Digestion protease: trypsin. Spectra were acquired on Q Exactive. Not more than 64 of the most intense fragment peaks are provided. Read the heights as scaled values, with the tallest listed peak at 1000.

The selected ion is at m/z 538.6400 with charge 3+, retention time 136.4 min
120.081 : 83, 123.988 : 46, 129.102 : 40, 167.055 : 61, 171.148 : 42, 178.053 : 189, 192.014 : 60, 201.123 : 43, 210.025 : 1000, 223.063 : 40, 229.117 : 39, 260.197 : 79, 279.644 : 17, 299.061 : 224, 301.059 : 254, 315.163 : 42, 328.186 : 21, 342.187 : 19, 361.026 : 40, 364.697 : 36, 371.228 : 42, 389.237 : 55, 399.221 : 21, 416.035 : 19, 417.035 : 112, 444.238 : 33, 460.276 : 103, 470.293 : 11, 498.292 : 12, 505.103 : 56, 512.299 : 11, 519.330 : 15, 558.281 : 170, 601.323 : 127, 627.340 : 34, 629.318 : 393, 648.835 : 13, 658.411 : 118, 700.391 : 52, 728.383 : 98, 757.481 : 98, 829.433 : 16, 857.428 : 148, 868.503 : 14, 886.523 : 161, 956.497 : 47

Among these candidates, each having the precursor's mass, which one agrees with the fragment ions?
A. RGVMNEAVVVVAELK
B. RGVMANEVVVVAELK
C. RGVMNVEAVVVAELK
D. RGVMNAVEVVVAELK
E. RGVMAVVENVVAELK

Answer: D
Matched fragment ions of the b and y series: 10 for A, 10 for B, 10 for C, 15 for D and 6 for E.

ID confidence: 99%
Ions assigned: 260.197 = y2; 389.237 = y3; 460.276 = y4; 658.411 = y6; 757.481 = y7; 886.523 = y8; 444.238 = b4; 558.281 = b5; 279.644 = b5(2+); 629.318 = b6; 315.163 = b6(2+); 728.383 = b7; 364.697 = b7(2+); 857.428 = b8; 956.497 = b9; 129.102 = y1-H2O; 371.228 = y3-H2O; 601.323 = a6; 700.391 = a7; 829.433 = a8; 328.186 = int. VEV; 399.221 = int. AVEV